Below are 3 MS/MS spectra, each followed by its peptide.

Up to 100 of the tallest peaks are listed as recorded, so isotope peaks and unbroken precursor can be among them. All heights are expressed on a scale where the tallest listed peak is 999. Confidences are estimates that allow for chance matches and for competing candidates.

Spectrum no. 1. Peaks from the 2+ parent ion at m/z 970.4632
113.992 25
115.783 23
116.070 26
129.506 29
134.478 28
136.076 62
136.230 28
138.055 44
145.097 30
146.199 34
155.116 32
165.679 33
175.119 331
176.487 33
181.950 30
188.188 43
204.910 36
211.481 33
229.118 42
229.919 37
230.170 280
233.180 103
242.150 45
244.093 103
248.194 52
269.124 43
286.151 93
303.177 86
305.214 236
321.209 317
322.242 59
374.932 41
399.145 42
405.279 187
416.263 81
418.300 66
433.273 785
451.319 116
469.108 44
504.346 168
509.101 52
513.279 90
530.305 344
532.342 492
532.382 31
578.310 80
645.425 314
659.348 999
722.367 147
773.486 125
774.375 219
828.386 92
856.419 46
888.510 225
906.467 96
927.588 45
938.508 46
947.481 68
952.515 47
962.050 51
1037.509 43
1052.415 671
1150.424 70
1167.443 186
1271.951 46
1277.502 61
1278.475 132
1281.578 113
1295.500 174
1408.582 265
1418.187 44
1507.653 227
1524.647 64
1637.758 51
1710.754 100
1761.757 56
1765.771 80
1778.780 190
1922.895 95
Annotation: y1 = 175.119, y2 = 303.177, y3 = 416.263, y4 = 530.305, y5 = 659.348, y6 = 774.375, y8 = 1052.415, y9 = 1167.443, y10 = 1295.500, y11 = 1408.582, y12 = 1507.653, b1 = 433.273, b2 = 532.342, b3 = 645.425, b4 = 773.486, b5 = 888.510, b6 = 1037.509, b8 = 1281.578, b11 = 1637.758, y2-17 = 286.151, y4-17 = 513.279, y9-17 = 1150.424, y10-17 = 1278.475, a1 = 405.279, a2 = 504.346, internal-IQ = 242.150, internal-QD = 244.093, internal-DC[+45.9877]ED = 509.101, cleaved tag = 305.214
Sequence: [+304.2071]-QVIQDC[+45.9877]EDENIQR (0.90)
Source protein: Integrin alpha-1 (Itga1, Q3V3R4) | Taxon: Mus musculus | Measured neutral mass: 1938.912 Da

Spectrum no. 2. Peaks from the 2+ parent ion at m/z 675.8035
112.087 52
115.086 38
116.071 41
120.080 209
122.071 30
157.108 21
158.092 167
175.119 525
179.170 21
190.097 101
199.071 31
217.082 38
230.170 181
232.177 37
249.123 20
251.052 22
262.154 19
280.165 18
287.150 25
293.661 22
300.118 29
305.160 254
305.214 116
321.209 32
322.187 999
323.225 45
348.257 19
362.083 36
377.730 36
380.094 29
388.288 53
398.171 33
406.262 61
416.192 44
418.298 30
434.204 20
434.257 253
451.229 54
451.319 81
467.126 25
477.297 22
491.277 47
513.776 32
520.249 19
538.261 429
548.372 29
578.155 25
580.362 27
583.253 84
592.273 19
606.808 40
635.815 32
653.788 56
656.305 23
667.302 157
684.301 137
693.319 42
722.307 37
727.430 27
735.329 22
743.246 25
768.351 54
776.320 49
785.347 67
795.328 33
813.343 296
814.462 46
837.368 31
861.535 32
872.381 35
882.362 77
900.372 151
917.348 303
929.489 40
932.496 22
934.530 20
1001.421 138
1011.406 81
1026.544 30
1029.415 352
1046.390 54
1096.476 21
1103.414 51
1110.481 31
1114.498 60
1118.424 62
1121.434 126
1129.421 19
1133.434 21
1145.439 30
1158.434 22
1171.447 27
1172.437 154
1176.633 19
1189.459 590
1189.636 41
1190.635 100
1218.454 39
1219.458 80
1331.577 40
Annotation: y1 = 175.119, y2 = 322.187, y3 = 451.229, y4 = 538.261, y5 = 667.302, y6 = 768.351, y7 = 917.348, b1 = 434.257, b2 = 583.253, b3 = 684.301, b4 = 813.343, b5 = 900.372, b6 = 1029.415, y1-18 = 157.108, y1-17 = 158.092, y2-17 = 305.160, y3-17 = 434.204, y4-18 = 520.249, b4-18 = 795.328, b5-18 = 882.362, b6-18 = 1011.406, a1 = 406.262, a3 = 656.305, a4 = 785.347, a5 = 872.381, a6 = 1001.421, internal-ES-18 = 199.071, internal-ES = 217.082, internal-C[+45.9877]T = 251.052, internal-C[+45.9877]TE-18 = 362.083, internal-C[+45.9877]TE = 380.094, internal-C[+45.9877]TES = 467.126, imm R-17 = 112.087, imm F = 120.080, cleaved tag = 305.214
Sequence: [+304.2071]-EC[+45.9877]TESEFR (0.90)
Source protein: Low-density lipoprotein receptor-related protein 2 (Lrp2, A2ARV4) | Taxon: Mus musculus | Measured neutral mass: 1349.592 Da

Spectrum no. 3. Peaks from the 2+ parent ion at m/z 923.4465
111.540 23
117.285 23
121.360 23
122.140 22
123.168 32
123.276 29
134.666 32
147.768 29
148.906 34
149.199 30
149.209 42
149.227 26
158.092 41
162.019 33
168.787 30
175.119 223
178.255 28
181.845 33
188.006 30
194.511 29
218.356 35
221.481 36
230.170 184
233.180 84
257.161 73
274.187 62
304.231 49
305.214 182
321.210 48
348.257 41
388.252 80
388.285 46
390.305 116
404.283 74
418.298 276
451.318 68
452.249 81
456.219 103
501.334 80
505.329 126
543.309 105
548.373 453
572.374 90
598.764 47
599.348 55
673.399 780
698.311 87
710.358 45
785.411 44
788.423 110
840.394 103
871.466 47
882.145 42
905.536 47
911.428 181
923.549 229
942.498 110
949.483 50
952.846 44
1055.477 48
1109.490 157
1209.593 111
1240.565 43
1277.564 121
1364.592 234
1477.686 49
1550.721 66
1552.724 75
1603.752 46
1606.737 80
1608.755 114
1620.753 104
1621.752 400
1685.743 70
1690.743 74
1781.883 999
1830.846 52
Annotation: y1 = 175.119, y2 = 274.187, y6 = 673.399, y7 = 788.423, b1 = 418.298, b2 = 505.329, b5 = 840.394, b6 = 911.428, y1-17 = 158.092, y2-17 = 257.161, y8-64 = 871.466, y9-64 = 942.498, y12-64 = 1277.564, y13-64 = 1364.592, b8-64 = 1109.490, a1 = 390.305, cleaved tag = 305.214
Sequence: [+304.2071]-LSGC[+45.9877]EAM[+15.9949]DSQALVR (0.90)
Source protein: Acylcarnitine hydrolase (Ces2c, Q91WG0) | Taxon: Mus musculus | Measured neutral mass: 1844.878 Da

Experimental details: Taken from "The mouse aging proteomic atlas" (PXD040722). The sample under study is from Mus musculus. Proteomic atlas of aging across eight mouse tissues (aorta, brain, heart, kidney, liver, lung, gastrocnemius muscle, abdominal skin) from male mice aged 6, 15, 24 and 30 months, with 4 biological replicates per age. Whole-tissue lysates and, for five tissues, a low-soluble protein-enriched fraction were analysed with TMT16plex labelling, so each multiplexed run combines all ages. Digestion was done with trypsin. Acquired on Orbitrap Fusion Lumos.